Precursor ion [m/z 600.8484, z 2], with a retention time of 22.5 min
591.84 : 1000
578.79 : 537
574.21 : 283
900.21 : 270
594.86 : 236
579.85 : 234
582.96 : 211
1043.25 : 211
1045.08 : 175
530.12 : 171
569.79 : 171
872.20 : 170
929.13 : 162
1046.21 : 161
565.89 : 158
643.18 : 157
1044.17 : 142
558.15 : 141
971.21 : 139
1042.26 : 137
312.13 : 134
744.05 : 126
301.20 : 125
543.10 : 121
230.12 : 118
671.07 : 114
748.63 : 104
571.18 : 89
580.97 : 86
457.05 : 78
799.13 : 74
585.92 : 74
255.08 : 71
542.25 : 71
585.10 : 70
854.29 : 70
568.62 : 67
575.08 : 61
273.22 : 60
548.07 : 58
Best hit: [+229.1629]-ATQITQGPR
Confidence: confident
Could also be: nothing close
PTMs: a TMT 6/10/11-plex tag on the N-terminus
Formula: C48[13C]4H90N15[15N]O16
Calculated mass: 1199.6825 Da
Precursor mass error: -0.2 ppm
Bond coverage: 7 of 8
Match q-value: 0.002
Source protein: Neural cell adhesion molecule L1 (L1cam, P11627)
Protein positions: 516-524
Organism: Mus musculus
Observed mass: 1199.682 Da
Termini: one end was not made by the enzyme
Peak identities:
591.84 : 1000 [p-18^2+]
578.79 : 537 [n/a]
574.21 : 283 [n/a]
900.21 : 270 [y8]
594.86 : 236 [n/a]
579.85 : 234 [n/a]
582.96 : 211 [n/a]
1043.25 : 211 [n/a]
1045.08 : 175 [n/a]
530.12 : 171 [b3]
569.79 : 171 [n/a]
872.20 : 170 [b6]
929.13 : 162 [b7]
1046.21 : 161 [n/a]
565.89 : 158 [n/a]
643.18 : 157 [b4]
1044.17 : 142 [n/a]
558.15 : 141 [y5]
971.21 : 139 [n/a]
1042.26 : 137 [n/a]
312.13 : 134 [n/a]
744.05 : 126 [b5]
301.20 : 125 [b1]
543.10 : 121 [n/a]
230.12 : 118 [n/a]
671.07 : 114 [y6]
748.63 : 104 [n/a]
571.18 : 89 [n/a]
580.97 : 86 [n/a]
457.05 : 78 [y4]
799.13 : 74 [y7]
585.92 : 74 [n/a]
255.08 : 71 [y2-17]
542.25 : 71 [n/a]
585.10 : 70 [n/a]
854.29 : 70 [b6-18]
568.62 : 67 [n/a]
575.08 : 61 [n/a]
273.22 : 60 [a1]
548.07 : 58 [n/a]

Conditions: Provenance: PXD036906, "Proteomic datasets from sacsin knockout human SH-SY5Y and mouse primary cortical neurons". The sample is from Mus musculus. Proteins were cut into peptides with trypsin. Fragmentation = CID. MS2 resolution: low (0.5 m/z tolerance).